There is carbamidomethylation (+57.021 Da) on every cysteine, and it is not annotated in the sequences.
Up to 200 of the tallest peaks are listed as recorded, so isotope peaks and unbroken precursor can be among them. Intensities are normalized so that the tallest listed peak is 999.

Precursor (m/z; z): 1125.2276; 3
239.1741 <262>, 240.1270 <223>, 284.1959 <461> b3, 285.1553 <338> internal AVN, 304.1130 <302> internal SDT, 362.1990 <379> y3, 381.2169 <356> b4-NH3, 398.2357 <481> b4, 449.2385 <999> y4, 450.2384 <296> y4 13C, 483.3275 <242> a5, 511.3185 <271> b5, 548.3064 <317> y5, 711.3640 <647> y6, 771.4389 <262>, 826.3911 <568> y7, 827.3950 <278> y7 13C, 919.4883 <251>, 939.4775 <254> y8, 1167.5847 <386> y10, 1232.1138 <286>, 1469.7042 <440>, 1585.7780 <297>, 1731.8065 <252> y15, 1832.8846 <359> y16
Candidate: GILNISDTVTAVNDQTFDSSKDLIDYVSSQK
Match confidence: 90%
Other possibilities: none in contention
PTMs: none
Calculated monoisotopic mass: 3372.6573 Da
Cleavages seen: 12 of 30
Precursor neutral mass: 3372.661 Da

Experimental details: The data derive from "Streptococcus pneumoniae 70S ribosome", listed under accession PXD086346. Source organism: Streptococcus pneumoniae TIGR4. Sample conditions: strain: TIGR4; material: purified 70S ribosome; extract: in-gel trypsin digest, three gel slices. Proteolysis: trypsin. MS instrument: Q Exactive HF.